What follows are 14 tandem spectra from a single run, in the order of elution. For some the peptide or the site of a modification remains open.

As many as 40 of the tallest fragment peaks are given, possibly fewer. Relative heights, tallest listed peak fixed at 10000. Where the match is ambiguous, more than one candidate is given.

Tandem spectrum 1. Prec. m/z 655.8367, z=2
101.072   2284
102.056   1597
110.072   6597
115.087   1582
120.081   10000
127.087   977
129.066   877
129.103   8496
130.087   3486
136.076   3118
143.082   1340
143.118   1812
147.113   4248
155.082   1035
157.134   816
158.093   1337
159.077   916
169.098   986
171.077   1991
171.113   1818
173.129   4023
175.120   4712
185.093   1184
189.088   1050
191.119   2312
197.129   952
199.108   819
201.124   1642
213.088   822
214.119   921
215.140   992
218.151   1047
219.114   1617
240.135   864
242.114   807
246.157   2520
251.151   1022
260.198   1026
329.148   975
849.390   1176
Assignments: {"147.113": "y1 +K", "218.151": "y2 +A", "219.114": "b2 +FA", "129.103": "y1-H2O", "130.087": "y1-NH3", "201.124": "y2-NH3", "191.119": "a2", "101.072": "imm. Q", "110.072": "imm. H", "120.081": "imm. F", "136.076": "imm. Y"}
First choice: FATTMYQHLAK
Probability: 90%
Intensity explained: 52%; Neutral mass: 1309.659 Da; Order not shown by the fragments: F1-A2, T3-L9

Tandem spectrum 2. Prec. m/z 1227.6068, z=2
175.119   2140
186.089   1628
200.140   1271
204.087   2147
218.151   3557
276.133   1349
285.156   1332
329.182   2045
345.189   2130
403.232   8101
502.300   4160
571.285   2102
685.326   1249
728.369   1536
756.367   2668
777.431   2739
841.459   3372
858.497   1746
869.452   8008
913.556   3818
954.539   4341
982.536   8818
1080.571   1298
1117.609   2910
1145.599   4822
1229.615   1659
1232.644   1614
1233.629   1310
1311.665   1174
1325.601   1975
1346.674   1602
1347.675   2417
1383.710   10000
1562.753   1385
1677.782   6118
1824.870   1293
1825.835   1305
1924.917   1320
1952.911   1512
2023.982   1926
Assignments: {"218.151": "y2 +AK", "403.232": "y4 +GQ", "502.300": "y5 +V", "777.431": "y7 +FQ", "345.189": "b3 +TSR", "571.285": "b5 +PE", "685.326": "b6 +N", "756.367": "b7 +A", "869.452": "b8 +I", "982.536": "b9 +I", "1145.599": "b10 +Y", "1346.674": "b12 +SN", "1562.753": "b14 +SE", "1677.782": "b15 +D", "1952.911": "b17 +FQ", "200.140": "y2-H2O", "329.182": "y3-NH3", "728.369": "a7", "841.459": "a8", "954.539": "a9", "1117.609": "a10", "1924.917": "a17", "186.089": "internal-NA", "276.133": "internal-FQ", "285.156": "internal-QVG", "1347.675": "b12 M+1"}
First choice: TSRPENAIIYSNSEDFQVGQAK
Probability: 99%
Intensity explained: 71%; Source protein: transketolase (TKT, H0UT42); Location: 441-462; Neutral mass: 2453.199 Da; Order not shown by the fragments: T1-R3, P4-E5, S11-N12, S13-E14, F16-Q17, G19-Q20, A21-K22

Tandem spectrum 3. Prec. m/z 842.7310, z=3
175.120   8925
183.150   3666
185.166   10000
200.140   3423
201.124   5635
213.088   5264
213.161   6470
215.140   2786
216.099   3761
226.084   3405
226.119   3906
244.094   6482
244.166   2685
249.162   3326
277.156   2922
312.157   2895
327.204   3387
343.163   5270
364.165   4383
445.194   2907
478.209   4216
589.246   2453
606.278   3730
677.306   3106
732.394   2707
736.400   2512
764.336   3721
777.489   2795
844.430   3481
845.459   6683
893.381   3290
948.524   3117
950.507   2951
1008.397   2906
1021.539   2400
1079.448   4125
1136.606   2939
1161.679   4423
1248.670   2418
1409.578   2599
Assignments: {"364.165": "y3 +C(cam)GK", "478.209": "y4 +N", "606.278": "y5 +Q", "677.306": "y6 +A", "764.336": "y7 +S", "893.381": "y8 +E", "1008.397": "y9 +D", "1079.448": "y10 +A", "1409.578": "y13 +AC(cam)V", "213.161": "b2 +LV", "327.204": "b3 +N", "589.246": "y5-NH3", "185.166": "a2", "343.163": "internal-VNE", "445.194": "internal-EVTD"}
First choice: LVNEVTDFAKAC(cam)VADESAQNC(cam)GK
Probability: 99%
Intensity explained: 40%; Source protein: Albumin (ALB, Q6WDN9); Location: 66-88; Neutral mass: 2525.171 Da; Order not shown by the fragments: L1-V2, E4-K10, A11-V13, C21-K23

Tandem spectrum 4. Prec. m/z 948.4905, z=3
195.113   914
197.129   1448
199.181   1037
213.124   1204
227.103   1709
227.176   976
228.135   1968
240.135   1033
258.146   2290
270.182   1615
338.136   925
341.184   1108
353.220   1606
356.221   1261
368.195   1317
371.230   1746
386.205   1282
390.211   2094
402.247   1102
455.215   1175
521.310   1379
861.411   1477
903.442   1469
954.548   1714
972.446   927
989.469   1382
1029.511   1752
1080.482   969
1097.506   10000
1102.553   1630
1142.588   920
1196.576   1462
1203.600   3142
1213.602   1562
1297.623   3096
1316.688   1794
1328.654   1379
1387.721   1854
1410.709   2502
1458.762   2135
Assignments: {"521.310": "y4", "371.230": "b3 +KIE", "353.220": "b3-H2O"}
First choice: KIEPELDGSAAVTSHDSSTNGLINFIK
Probability: 60%
Neutral mass: 2842.450 Da
Further peaks fit a co-eluting peptide: VQSAVITVPAYFNDSQR/2 at m/z 948.00, with b2 228.135, b4 386.205, y3 390.211, y9 1097.506, y10 1196.576, y11 1297.623, y12 1410.709

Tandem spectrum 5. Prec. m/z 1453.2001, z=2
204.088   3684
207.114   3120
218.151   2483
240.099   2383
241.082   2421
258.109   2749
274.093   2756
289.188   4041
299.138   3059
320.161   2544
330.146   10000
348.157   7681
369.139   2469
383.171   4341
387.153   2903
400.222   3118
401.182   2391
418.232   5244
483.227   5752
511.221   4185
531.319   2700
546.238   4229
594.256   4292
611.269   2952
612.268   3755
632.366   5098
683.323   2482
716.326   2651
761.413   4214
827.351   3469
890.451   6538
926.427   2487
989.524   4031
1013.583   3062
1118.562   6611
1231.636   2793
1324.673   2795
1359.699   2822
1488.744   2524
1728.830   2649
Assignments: {"218.151": "y2 +AK", "289.188": "y3 +A", "418.232": "y4 +E", "531.319": "y5 +I", "632.366": "y6 +T", "761.413": "y7 +E", "890.451": "y8 +E", "989.524": "y9 +V", "1118.562": "y10 +E", "1231.636": "y11 +I", "1359.699": "y12 +Q", "1488.744": "y13 +E", "400.222": "y4-H2O", "1728.830": "y15-NH3", "401.182": "b4-H2O", "207.114": "a2", "240.099": "internal-QE-H2O", "258.109": "internal-QE", "330.146": "internal-PSY-H2O", "348.157": "internal-PSY", "387.153": "internal-QEE", "511.221": "internal-PSYY", "612.268": "internal-PSYYT"}
First choice: SFPSYYTSQVQEEQIEVEETIEAAK
Probability: 99%
Intensity explained: 63%; Source protein: Neurofilament light polypeptide (NEFL, H0W9M5); Location: 439-463; Neutral mass: 2904.386 Da; Order not shown by the fragments: S1-E12, A24-K25

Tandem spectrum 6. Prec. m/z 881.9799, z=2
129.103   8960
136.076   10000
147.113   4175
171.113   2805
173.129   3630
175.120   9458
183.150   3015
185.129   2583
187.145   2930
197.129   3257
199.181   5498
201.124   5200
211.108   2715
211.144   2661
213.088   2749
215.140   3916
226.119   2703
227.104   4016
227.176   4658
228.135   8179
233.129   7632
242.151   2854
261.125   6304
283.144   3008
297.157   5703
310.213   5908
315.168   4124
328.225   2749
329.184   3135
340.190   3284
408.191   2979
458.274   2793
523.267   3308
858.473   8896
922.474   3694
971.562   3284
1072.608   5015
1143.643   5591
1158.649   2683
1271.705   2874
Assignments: {"175.120": "y1 +R", "922.474": "y8", "228.135": "b2 +VQ", "315.168": "b3 +S", "458.274": "y4-CH4SO", "858.473": "y8-CH4SO", "1143.643": "y11-CH4SO", "211.108": "b2-NH3", "297.157": "b3-H2O"}
First choice: VQSLQATLGTLESM(ox)LR
Probability: 90%
Intensity explained: 29%; Source protein: Cytoskeleton associated protein 4 (CKAP4, A0A286XJA8); Location: 90-105; Neutral mass: 1761.945 Da; Order not shown by the fragments: V1-Q2, L4-L8, G9-L15

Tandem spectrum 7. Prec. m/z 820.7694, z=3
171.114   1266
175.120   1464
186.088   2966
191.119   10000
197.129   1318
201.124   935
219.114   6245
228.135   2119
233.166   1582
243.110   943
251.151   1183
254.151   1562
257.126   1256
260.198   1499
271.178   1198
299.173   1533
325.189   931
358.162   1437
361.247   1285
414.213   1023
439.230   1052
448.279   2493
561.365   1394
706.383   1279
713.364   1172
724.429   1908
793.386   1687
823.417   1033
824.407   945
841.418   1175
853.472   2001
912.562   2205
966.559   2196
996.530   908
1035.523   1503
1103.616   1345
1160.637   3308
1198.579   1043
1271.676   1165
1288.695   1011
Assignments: {"260.198": "y2 +LK", "361.247": "y3 +T", "448.279": "y4 +S", "561.365": "y5 +L", "724.429": "y6 +Y", "853.472": "y7 +E", "966.559": "y8 +L", "1103.616": "y9 +H", "1160.637": "y10 +G", "1288.695": "y11 +Q", "219.114": "b2 +AF", "1271.676": "y11-NH3", "191.119": "a2", "171.114": "internal-LG", "186.088": "internal-GQ", "201.124": "internal-LS", "228.135": "internal-LGG", "243.110": "internal-GGAG", "251.151": "internal-HL", "257.126": "internal-AGQ", "299.173": "internal-GQL", "358.162": "internal-LED"}
First choice: AFLGGAGQLEDLQGHLEYLSTLK
Probability: 99%
Intensity explained: 68%; Source protein: Solute carrier family 3 member 2 (SLC3A2, H0VN31); Location: 157-179; Neutral mass: 2459.286 Da; Order not shown by the fragments: A1-F2, L3-L12, L22-K23

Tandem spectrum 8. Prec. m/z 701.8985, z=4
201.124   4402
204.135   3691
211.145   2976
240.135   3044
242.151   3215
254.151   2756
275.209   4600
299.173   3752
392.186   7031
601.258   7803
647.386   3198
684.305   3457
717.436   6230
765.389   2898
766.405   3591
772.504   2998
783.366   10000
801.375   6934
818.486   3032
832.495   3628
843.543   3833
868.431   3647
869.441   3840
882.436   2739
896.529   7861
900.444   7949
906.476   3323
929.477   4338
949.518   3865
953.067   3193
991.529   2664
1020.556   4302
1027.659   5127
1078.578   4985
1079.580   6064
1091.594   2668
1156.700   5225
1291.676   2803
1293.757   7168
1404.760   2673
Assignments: {"275.209": "y2 +KK", "772.504": "y7", "843.543": "y8 +A", "1027.659": "y10 +AL", "1156.700": "y11 +E", "1293.757": "y12 +H", "647.386": "y12++", "832.495": "y16++", "896.529": "y18++ +GA", "953.067": "y19++ +I", "601.258": "b5", "801.375": "b7 +VT", "900.444": "b8 +V", "783.366": "b7-H2O", "392.186": "b7-H2O++", "882.436": "b8-H2O", "1079.580": "b22-NH3++", "201.124": "internal-VT", "242.151": "internal-IGA", "299.173": "internal-IGAG"}
First choice: NKDDQVTVIGAGVTLHEALAAAELLKK
Probability: 90%
Intensity explained: 60%; Source protein: transketolase (TKT, H0UT42); Location: 467-493; Neutral mass: 2803.565 Da; Order not shown by the fragments: N1-Q5, V6-T7, G10-A11, G12-L15, A18-L19, A21-L25

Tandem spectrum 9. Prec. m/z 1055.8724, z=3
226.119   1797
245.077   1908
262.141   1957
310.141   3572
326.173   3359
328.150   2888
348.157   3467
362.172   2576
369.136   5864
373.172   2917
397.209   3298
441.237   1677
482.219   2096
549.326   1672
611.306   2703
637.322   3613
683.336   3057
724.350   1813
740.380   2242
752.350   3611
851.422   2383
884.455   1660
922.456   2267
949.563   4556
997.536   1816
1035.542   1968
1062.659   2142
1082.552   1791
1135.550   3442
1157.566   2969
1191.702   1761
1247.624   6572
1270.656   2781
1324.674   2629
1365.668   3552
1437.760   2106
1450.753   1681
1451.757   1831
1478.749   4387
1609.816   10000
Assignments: {"262.141": "y2 +DK", "637.322": "y5 +FVE", "752.350": "y6 +D", "851.422": "y7 +V", "922.456": "y8 +A", "1035.542": "y9 +L", "1247.624": "y11 +PD", "369.136": "b3 +AHC(cam)", "482.219": "b4 +I", "724.350": "b6 +LE", "1365.668": "b11", "683.336": "b11++", "1478.749": "b12 +L", "373.172": "y3-H2O", "1450.753": "a12", "310.141": "internal-PTE-H2O", "326.173": "internal-LPD", "328.150": "internal-PTE", "362.172": "internal-VDF", "397.209": "internal-PDLA", "441.237": "internal-ELPT", "611.306": "internal-PDLAVD", "1451.757": "a12 M+1"}
First choice: AHC(cam)ILEIQRDELPTELPDLAVDFVEDK
Probability: 90%
Intensity explained: 59%; Source protein: Albumin (ALB, Q6WDN9); Location: 311-337; Neutral mass: 3164.595 Da; Order not shown by the fragments: A1-C3, L5-E6, I7-E11, P13-L16, P17-D18, F23-E25, D26-K27

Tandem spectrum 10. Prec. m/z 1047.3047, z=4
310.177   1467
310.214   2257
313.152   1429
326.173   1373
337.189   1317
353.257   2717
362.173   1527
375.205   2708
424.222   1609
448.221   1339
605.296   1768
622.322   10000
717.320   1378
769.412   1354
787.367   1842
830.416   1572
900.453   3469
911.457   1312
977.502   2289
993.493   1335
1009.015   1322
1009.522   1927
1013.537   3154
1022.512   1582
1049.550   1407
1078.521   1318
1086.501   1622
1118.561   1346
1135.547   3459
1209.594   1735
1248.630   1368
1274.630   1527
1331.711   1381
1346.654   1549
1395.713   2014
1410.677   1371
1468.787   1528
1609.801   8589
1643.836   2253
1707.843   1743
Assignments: {"310.177": "y2 +YK", "424.222": "y3 +N", "622.322": "y5 +PT", "1009.015": "y18++", "1009.522": "y28+++", "769.412": "b8", "900.453": "b9 +M", "1013.537": "b10 +I", "605.296": "y5-NH3", "1209.594": "y11-CH4SO", "1346.654": "y12-CH4SO", "310.214": "internal-IPV", "313.152": "internal-PTN", "375.205": "internal-FAGV"}
First choice: LPGISETAMIFAGVDVTKEPIPVLPTVHYNM(ox)GGIPTNYK
Probability: 60%
Neutral mass: 4185.190 Da

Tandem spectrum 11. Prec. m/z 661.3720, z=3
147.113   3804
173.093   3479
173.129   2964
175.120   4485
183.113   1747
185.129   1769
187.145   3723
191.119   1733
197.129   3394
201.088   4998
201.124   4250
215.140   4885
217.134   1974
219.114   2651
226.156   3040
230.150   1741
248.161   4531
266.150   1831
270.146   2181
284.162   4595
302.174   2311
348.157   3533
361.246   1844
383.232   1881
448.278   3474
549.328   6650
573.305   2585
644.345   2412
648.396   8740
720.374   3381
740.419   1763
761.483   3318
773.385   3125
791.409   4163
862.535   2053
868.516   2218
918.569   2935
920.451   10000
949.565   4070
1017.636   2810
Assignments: {"147.113": "y1 +K", "248.161": "y2 +T", "361.246": "y3 +L", "448.278": "y4 +S", "549.328": "y5 +T", "648.396": "y6 +V", "761.483": "y7 +I", "862.535": "y8 +T", "949.565": "y9 +S", "573.305": "b5", "720.374": "b6 +F", "791.409": "b7 +A", "920.451": "b8 +E", "230.150": "y2-H2O", "217.134": "a2", "173.093": "internal-AE-CO", "173.129": "internal-IS-CO", "183.113": "internal-IS-H2O", "187.145": "internal-TI-CO", "191.119": "internal-FA-CO", "197.129": "internal-TI-H2O", "201.088": "internal-AE", "201.124": "internal-IS", "215.140": "internal-TI", "219.114": "internal-FA", "226.156": "internal-PK", "284.162": "internal-IST-H2O", "302.174": "internal-IST", "348.157": "internal-AEF", "644.345": "internal-PKAEFA"}
First choice: FPKAEFAEISTIVTSLTK
Probability: 99%
Intensity explained: 82%; Source protein: Albumin (ALB, Q6WDN9); Location: 247-264; Neutral mass: 1981.094 Da; Order not shown by the fragments: F1-E5

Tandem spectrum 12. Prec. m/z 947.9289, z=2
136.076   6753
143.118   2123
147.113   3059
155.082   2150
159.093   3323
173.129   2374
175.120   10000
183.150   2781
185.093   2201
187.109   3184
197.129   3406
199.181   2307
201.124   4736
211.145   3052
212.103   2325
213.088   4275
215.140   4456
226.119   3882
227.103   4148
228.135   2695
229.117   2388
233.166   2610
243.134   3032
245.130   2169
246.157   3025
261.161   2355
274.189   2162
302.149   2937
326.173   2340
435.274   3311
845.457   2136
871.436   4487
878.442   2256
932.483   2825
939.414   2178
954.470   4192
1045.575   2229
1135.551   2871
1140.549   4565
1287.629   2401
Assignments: {"175.120": "y1 +R", "435.274": "y3 +FL", "871.436": "y7", "243.134": "b2 +LE", "954.470": "y8-CH4SO", "1140.549": "y9-CH4SO", "215.140": "a2", "939.414": "precursor-NH3++", "159.093": "imm. W"}
First choice: LEDGEFWM(ox)SFSDFLR
Probability: 90%
Intensity explained: 30%; Source protein: Calpain-2 catalytic subunit (CAPN2, H0VWP6); Location: 319-333; Neutral mass: 1893.843 Da; Order not shown by the fragments: L1-E2, D3-M8, S9-D12, F13-L14

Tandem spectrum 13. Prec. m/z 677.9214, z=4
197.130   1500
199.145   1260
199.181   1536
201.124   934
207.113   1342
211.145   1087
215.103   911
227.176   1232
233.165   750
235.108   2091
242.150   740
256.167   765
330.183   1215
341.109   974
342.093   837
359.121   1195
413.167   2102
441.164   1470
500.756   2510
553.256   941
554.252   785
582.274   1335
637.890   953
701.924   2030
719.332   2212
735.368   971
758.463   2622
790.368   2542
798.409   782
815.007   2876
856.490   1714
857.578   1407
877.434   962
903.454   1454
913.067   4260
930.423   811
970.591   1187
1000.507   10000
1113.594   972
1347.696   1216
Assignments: {"637.890": "y10++", "701.924": "y11++ +Q", "758.463": "y12++ +L", "815.007": "y13++ +I", "913.067": "y15++ +PV", "970.591": "y16++ +D", "199.145": "b2 +VV"}
First choice: VVLTSGLVDPVILQFNRPFVLIIR
Probability: 90%
Intensity explained: 23%; Source protein: Serpin family A member 3 (SERPINA3, H0WD53); Location: 379-402; Neutral mass: 2707.656 Da; Order not shown by the fragments: L3-V8, P10-V11, F15-R24
Further peaks fit a co-eluting peptide: QDDVLISFLPLAHMFER/3 at m/z 677.69, with b3 359.121, y4 582.274, y5 719.332, y6 790.368, y7 903.454, y8 1000.507, y9 1113.594, y11 1347.696

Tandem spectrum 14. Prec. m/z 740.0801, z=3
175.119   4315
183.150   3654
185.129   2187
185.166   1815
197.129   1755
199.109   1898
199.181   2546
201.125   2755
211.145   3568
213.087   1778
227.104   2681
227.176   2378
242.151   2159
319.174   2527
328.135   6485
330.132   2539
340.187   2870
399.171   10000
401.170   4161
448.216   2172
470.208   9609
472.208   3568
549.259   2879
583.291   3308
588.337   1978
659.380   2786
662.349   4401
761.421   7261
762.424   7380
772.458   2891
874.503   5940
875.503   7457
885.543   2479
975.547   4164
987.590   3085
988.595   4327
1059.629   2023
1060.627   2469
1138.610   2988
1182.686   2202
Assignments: {"588.337": "y5", "659.380": "y6 +A", "772.458": "y7 +I", "885.543": "y8 +L", "201.125": "y2-NH3"}
First choice: TAQEADVSLTAFVLIALQEAK
Probability: 60%
Neutral mass: 2217.218 Da

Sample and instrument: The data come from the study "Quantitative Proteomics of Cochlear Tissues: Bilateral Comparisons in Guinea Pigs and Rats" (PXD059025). Species listed for the study: Rattus norvegicus and Cavia porcellus. Proteolytic enzyme: trypsin. Tandem mass spectra were obtained on Q Exactive by means of HCD fragmentation.